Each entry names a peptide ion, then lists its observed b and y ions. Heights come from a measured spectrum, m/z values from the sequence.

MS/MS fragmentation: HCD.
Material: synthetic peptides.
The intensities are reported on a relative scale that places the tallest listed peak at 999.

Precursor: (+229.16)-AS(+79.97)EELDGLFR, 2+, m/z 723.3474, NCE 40
492.293 (999) [y4]
175.119 (549) [y1]
301.207 (230) [b1]
322.187 (90) [y2]
720.404 (90) [y6]
849.446 (60) [y7]
726.291 (50) [b4]
435.271 (40) [y3]
607.320 (30) [y5]
954.402 (30) [b6]
978.489 (30) [y8]

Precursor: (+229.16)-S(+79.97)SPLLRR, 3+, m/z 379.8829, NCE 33
175.119 (999) [y1]
327.724 (440) [y5²⁺]
371.240 (250) [y6²⁺]
222.656 (130) [y3²⁺]
331.220 (100) [y2]
444.304 (90) [y3]
279.198 (60) [y4²⁺]
397.169 (60) [b1]
484.201 (50) [b2]
166.114 (40) [y2²⁺]
482.265 (20) [b6²⁺]
557.388 (20) [y4]
694.337 (20) [b4]
654.441 (10) [y5]

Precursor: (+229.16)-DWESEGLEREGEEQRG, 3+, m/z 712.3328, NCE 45
345.197 (999) [b1]
360.199 (569) [y3]
660.319 (310) [b3]
531.276 (250) [b2]
675.306 (180) [y6]
747.351 (150) [b4]
933.415 (150) [b6]
232.140 (140) [y2]
489.242 (130) [y4]
804.348 (100) [y7]
876.394 (90) [b5]
480.728 (60) [y8²⁺]
618.284 (50) [y5]
630.302 (50) [y11²⁺]
738.340 (30) [y13²⁺]
823.878 (30) [b12²⁺]
895.901 (30) [y15²⁺]
1046.499 (30) [b7]
601.792 (20) [y10²⁺]
888.400 (20) [b13²⁺]
1175.542 (20) [b8]
666.325 (10) [b9²⁺]
759.357 (10) [b11²⁺]
952.429 (10) [b14²⁺]
960.449 (10) [y8]
1089.492 (10) [y9]

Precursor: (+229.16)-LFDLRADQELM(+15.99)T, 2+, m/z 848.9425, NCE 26
605.350 (999) [b3]
789.413 (450) [b11²⁺]
530.803 (380) [b7²⁺]
1092.535 (370) [y9]
715.896 (280) [b10²⁺]
659.354 (220) [b9²⁺]
343.254 (140) [b1]
1060.599 (140) [b7]
267.101 (100) [y2]
637.286 (80) [y5]
1354.631 (60) [y11]
490.323 (50) [b2]
1430.784 (50) [b10]
380.185 (40) [y3]
594.832 (30) [b8²⁺]
718.434 (30) [b4]
874.535 (30) [b5]
1207.562 (30) [y10]
1317.700 (30) [b9]
1188.657 (20) [b8]
473.290 (10) [b6²⁺]
945.572 (10) [b6]
979.451 (10) [y8]

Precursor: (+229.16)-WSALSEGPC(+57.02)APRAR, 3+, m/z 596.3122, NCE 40
574.319 (999) [b3]
442.730 (739) [y8²⁺]
175.119 (549) [y1]
687.403 (549) [b4]
503.282 (460) [b2]
774.435 (350) [b5]
499.310 (290) [y4]
416.250 (280) [b1]
960.499 (220) [b7]
686.344 (210) [y13²⁺]
903.477 (180) [b6]
414.219 (170) [y7²⁺]
884.452 (170) [y8]
246.156 (160) [y2]
570.347 (140) [y5]
250.159 (120) [y4²⁺]
550.767 (80) [y10²⁺]
642.828 (80) [y12²⁺]
285.677 (70) [y5²⁺]
607.309 (70) [y11²⁺]
507.251 (50) [y9²⁺]
827.430 (50) [y7]
1213.611 (50) [y11]
771.390 (40) [b12²⁺]
1013.495 (40) [y9]
365.693 (20) [y6²⁺]

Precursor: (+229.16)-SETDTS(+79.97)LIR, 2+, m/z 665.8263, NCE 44
175.119 (999) [y1]
662.319 (559) [b4]
446.245 (270) [b2]
317.202 (180) [b1]
547.292 (150) [b3]
288.203 (100) [y2]
401.287 (70) [y3]
763.367 (30) [b5]